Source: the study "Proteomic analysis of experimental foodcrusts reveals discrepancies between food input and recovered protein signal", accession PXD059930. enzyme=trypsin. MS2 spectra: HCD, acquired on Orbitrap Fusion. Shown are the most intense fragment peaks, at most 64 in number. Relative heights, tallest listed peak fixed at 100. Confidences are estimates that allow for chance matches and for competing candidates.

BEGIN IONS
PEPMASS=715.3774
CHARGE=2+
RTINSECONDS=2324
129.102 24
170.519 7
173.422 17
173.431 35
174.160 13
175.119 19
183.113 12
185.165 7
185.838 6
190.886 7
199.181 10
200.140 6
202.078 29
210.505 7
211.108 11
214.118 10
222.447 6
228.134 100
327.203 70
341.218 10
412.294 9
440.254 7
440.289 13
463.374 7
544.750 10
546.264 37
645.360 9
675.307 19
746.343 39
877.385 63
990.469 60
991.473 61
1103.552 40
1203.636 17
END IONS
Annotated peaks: [(175.119, "y1"), (200.140, "a2"), (211.108, "b2-NH3"), (214.118, "int(NV)"), (228.134, "b2"), (327.203, "b3"), (412.294, "a4"), (440.289, "b4"), (546.264, "y5"), (675.307, "y6"), (746.343, "y7"), (877.385, "y8"), (990.469, "y9"), (991.473, "y9 M+1"), (1103.552, "y10")]
Likeliest peptide: LNVIIMAEGAQDR
ID confidence: almost certain
Other contenders: none in contention
Mods: none
Theoretical neutral mass: 1428.7395 Da
Mass error: +0.5 ppm
Matched intensity: 70%
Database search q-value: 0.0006
Taxon: Salmo salar
Stretches of unproven order: L1-N2, G9-D12